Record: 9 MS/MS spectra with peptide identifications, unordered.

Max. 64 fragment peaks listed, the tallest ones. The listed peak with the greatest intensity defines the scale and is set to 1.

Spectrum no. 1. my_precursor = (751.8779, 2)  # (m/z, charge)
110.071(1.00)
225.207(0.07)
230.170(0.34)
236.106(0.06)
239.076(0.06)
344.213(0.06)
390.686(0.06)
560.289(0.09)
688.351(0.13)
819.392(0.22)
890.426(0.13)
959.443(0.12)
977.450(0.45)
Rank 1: [TMT6plex]-NSEQMASHSAVL, 0.99
Mass error: +1.0 ppm; Source protein: Tyrosine-protein kinase ABL1 (ABL1, P00519)
Peak labels:
ion	m/z
b1	344.21
b3	560.29
b4	688.35
b5	819.39
b6	890.43
b7	977.45
b7-H2O	959.44
imm(H)	110.07
tag ion	230.17

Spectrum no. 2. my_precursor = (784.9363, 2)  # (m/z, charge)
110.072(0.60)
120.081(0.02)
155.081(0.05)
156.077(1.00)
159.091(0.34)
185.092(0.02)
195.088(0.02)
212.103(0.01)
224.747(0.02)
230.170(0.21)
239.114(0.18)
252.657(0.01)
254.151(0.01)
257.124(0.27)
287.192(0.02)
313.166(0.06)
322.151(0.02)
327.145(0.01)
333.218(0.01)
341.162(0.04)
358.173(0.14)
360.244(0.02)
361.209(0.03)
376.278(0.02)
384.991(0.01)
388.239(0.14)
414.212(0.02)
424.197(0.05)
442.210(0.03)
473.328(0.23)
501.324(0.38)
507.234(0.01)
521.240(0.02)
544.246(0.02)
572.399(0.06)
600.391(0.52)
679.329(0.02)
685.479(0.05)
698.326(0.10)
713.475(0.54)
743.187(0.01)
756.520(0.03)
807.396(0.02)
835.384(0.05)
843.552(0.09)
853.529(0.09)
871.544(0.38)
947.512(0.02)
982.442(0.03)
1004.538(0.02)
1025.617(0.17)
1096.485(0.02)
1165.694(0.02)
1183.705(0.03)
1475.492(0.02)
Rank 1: [TMT6plex]-GTIVLASPGWTTH, 0.99
Mass error: +1.2 ppm; Source protein: Prostaglandin reductase 1 (PTGR1, Q14914)
Peak labels:
ion	m/z
y1	156.08
y2	257.12
y3	358.17
y4	544.25
y6	698.33
b1	287.19
b2	388.24
b3	501.32
b4	600.39
b5	713.48
b7	871.54
b9	1025.62
y2-H2O	239.11
b7-H2O	853.53
a2	360.24
a3	473.33
a4	572.40
a5	685.48
a7	843.55
int PG	155.08
int SP	185.09
int PGW	341.16
int PGWT	442.21
imm(H)	110.07
imm(W)	159.09
tag ion	230.17

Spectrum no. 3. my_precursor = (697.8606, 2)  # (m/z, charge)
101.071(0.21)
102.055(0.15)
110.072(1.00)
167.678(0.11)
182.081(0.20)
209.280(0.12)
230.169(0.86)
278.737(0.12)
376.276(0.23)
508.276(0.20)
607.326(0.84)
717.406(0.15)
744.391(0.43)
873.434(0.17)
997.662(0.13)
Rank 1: [TMT6plex]-FTEHEVQIY, 0.98
Mass error: -1.0 ppm; Source protein: Ribosomal protein S6 kinase alpha-5 (RPS6KA5, O75582)
Peak labels:
ion	m/z
y1	182.08
b3	607.33
b4	744.39
b5	873.43
imm(Q)	101.07
imm(E)	102.06
imm(H)	110.07
tag ion	230.17

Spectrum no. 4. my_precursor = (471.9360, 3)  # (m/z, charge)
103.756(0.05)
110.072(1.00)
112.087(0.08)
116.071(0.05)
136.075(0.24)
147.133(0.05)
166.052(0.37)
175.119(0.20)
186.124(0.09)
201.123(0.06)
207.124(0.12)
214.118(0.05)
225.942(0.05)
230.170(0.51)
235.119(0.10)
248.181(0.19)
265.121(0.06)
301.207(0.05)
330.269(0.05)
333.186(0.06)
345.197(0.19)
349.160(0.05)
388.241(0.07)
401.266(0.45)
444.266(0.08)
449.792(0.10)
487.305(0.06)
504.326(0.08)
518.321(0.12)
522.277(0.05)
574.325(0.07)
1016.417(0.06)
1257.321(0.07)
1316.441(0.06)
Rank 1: [TMT6plex]-DVK[TMT6plex]PHNVM[Oxidation], 0.99
Mass error: +0.7 ppm
Peak labels:
ion	m/z
y1	166.05
y2	265.12
b1	345.20
b2	444.27
b3^2+	401.27
b4^2+	449.79
b5^2+	518.32
y2-CH4SO	201.12
int NV-CO	186.12
int PH-CO	207.12
int NV	214.12
int PH	235.12
int PHN	349.16
imm(H)	110.07
tag ion	230.17

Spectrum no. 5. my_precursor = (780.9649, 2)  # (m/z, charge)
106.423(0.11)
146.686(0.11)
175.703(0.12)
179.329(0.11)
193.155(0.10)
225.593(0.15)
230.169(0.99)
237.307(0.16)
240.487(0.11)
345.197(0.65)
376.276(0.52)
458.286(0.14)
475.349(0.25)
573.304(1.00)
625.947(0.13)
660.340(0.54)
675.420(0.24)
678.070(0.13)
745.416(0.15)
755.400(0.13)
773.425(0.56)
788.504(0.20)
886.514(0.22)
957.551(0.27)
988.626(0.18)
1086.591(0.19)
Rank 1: [TMT6plex]-DLDSIIAEVK[TMT6plex], 0.99
Mass error: -1.5 ppm
Peak labels:
ion	m/z
y1	376.28
y2	475.35
y4	675.42
y5	788.50
y7	988.63
b1	345.20
b2	458.29
b3	573.30
b4	660.34
b5	773.43
b6	886.51
b7	957.55
b8	1086.59
b5-H2O	755.40
tag ion	230.17

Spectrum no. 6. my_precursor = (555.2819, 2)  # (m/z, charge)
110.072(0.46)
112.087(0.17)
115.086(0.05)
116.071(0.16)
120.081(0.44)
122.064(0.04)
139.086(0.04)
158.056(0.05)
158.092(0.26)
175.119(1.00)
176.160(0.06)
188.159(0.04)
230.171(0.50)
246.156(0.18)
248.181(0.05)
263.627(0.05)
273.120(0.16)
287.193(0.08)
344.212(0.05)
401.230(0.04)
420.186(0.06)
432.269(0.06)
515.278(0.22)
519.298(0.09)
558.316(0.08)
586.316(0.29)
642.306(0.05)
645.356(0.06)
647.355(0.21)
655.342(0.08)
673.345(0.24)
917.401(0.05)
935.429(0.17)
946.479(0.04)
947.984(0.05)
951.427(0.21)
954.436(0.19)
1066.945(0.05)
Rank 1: [TMT6plex]-GGGGGASFDR, 0.99
Mass error: +2.5 ppm; Source protein: Heterogeneous nuclear ribonucleoprotein M (HNRNPM, P52272)
Peak labels:
ion	m/z
y1	175.12
b1	287.19
b2	344.21
b3	401.23
b5	515.28
b6	586.32
b7	673.35
b9	935.43
y1-NH3	158.09
y2-NH3	273.12
y3-NH3	420.19
b7-H2O	655.34
a6	558.32
a7	645.36
imm(R-NH3)	112.09
imm(F)	120.08
tag ion	230.17

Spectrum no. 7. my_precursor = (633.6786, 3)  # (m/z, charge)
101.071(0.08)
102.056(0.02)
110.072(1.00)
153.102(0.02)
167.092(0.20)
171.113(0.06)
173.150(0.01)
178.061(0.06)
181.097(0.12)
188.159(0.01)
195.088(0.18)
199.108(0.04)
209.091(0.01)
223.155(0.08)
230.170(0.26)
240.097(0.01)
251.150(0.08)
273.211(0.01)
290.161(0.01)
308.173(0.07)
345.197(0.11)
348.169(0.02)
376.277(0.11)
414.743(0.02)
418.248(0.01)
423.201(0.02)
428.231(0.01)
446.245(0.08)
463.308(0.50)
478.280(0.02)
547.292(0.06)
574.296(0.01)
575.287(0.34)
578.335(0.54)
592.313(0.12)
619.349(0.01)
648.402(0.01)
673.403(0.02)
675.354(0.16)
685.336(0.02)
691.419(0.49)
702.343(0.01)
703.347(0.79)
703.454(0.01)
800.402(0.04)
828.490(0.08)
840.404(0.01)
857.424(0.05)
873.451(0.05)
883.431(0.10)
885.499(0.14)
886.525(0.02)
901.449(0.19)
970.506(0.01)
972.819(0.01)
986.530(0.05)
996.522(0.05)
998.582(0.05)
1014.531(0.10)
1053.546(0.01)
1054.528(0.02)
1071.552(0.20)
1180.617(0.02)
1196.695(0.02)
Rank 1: [TMT6plex]-DTEQPTLGHLDSK[TMT6plex], 0.99
Mass error: -0.6 ppm; Source protein: Serine/threonine-protein kinase MARK2 (MARK2, Q7KZI7)
Peak labels:
ion	m/z
y1	376.28
y2	463.31
y3	578.34
y4	691.42
y5^2+	414.74
y6	885.50
y7	998.58
y9	1196.70
b1	345.20
b2	446.25
b3	575.29
b4	703.35
b5	800.40
b6	901.45
b7	1014.53
b8	1071.55
y2-H2O^2+	223.16
y4-H2O	673.40
b2-H2O	428.23
b4-H2O	685.34
b6-H2O	883.43
b7-H2O	996.52
b8-H2O	1053.55
b8-NH3	1054.53
a2	418.25
a3	547.29
a4	675.35
a6	873.45
a7	986.53
int GH-CO	167.09
int LG	171.11
int PT-H2O	181.10
int GH	195.09
int PT	199.11
int HL	251.15
int LGH	308.17
int GHLD	423.20
imm(Q)	101.07
imm(E)	102.06
imm(H)	110.07
tag ion	230.17

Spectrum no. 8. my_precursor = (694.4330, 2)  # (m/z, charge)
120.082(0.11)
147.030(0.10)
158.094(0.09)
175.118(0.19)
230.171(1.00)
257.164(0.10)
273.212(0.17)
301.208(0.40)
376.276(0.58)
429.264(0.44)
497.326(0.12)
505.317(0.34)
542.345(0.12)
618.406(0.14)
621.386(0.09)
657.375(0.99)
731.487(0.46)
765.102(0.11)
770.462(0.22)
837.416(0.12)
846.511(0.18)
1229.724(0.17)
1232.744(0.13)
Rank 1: [TMT6plex]-AQLDLIEK[TMT6plex], 0.99
Mass error: +1.9 ppm; Source protein: Fructosamine-3-kinase (FN3K, Q9H479)
Peak labels:
ion	m/z
y1	376.28
y2	505.32
y3	618.41
y4	731.49
y5	846.51
b1	301.21
b2	429.26
b3	542.35
b4	657.38
b5	770.46
a1	273.21
tag ion	230.17

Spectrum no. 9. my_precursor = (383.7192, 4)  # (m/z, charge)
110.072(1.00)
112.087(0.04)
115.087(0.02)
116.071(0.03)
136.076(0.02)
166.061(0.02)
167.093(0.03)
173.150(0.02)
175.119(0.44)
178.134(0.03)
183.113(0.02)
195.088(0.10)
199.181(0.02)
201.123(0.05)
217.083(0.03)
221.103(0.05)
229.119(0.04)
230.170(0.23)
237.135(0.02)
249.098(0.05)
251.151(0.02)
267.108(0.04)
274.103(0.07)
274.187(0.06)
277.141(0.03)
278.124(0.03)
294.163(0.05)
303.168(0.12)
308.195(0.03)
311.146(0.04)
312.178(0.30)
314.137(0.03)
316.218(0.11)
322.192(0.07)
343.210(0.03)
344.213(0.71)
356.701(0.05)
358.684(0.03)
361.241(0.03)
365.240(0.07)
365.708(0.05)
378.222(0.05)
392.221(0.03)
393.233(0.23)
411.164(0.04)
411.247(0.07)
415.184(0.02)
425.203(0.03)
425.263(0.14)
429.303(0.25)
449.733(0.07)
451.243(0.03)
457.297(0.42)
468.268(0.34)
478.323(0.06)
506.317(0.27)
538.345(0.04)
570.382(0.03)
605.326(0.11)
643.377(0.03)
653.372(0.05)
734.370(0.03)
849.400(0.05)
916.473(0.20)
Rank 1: [TMT6plex]-NILLDEHGHVR, 0.99
Mass error: +0.5 ppm; Source protein: Beta-adrenergic receptor kinase 1 (GRK2, P25098)
Peak labels:
ion	m/z
y1	175.12
y2	274.19
y3	411.25
y4	468.27
y5	605.33
y5^2+	303.17
y6	734.37
y7	849.40
y7^2+	425.20
b1	344.21
b2	457.30
b3	570.38
y3-H2O	393.23
y4-NH3	451.24
y6-H2O^2+	358.68
a1	316.22
a2	429.30
int HG-CO	167.09
int HG	195.09
int LD-CO	201.12
int LD	229.12
int HV	237.14
int EH-H2O	249.10
int EH	267.11
imm(H)	110.07
imm(R-NH3)	112.09
tag ion	230.17

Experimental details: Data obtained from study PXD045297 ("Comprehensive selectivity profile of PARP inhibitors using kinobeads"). Species of origin: Homo sapiens. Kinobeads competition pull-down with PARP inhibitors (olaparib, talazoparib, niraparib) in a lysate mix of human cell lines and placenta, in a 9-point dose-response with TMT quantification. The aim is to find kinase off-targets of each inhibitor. Digested with trypsin.